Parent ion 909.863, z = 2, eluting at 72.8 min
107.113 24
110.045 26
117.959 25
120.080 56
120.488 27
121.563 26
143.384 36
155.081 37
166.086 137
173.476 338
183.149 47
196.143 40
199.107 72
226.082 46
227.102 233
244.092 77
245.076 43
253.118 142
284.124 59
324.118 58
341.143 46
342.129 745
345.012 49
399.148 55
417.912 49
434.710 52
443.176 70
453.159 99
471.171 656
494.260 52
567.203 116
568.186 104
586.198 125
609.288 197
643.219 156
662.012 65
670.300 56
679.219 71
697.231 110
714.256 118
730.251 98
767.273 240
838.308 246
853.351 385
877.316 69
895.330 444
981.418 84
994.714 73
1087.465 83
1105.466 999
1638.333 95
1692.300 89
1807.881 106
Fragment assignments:
* 166.09 = y1 +F
* 253.12 = y2 +S
* 838.31 = y7
* 895.33 = y8 +G
* 1105.47 = y10 +PL
* 244.09 = b2 +EN
* 341.14 = b3 +P
* 714.26 = b6 +EDE
* 981.42 = b9 +PLG
* 877.32 = y8-18
* 1087.47 = y10-18
* 226.08 = b2-18
* 324.12 = b3-17
* 453.16 = b4-17
* 567.20 = b5-18
* 568.19 = b5-17
* 697.23 = b6-17
* 155.08 = internal GP
* 199.11 = internal PE-28
* 227.10 = internal PE
* 245.08 = internal ED
* 284.12 = internal GPE
* 342.13 = internal PED
* 399.15 = internal GPED
* 471.17 = internal PEDE
* 494.26 = internal PLGPE
* 586.20 = internal PEDED
* 609.29 = internal PLGPED
* 120.08 = Imm-F
Interpretation: ENPEDEPLGPEDEDSF (90%)
Modifications: none | Elemental formula: C76H107N17O35 | Theoretical neutral mass: 1817.7115 Da | Explained intensity: 70% | Cleavages seen: 7 of 15 | Order not fixed by the main ion series: E1-N2, E4-E6, P7-L8, P10-D14

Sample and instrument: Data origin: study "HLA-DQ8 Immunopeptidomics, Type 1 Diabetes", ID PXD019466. Organism: Homo sapiens. Recorded for this sample: material: B lymphoblastoid cells (EBV-transformed), HLA-DQ8 immunopurified peptides; extract: anti-HLA-DQ immunoaffinity, acid elution. Was there a digestion step? No, the peptides were measured without protease treatment. MS used: Orbitrap Fusion.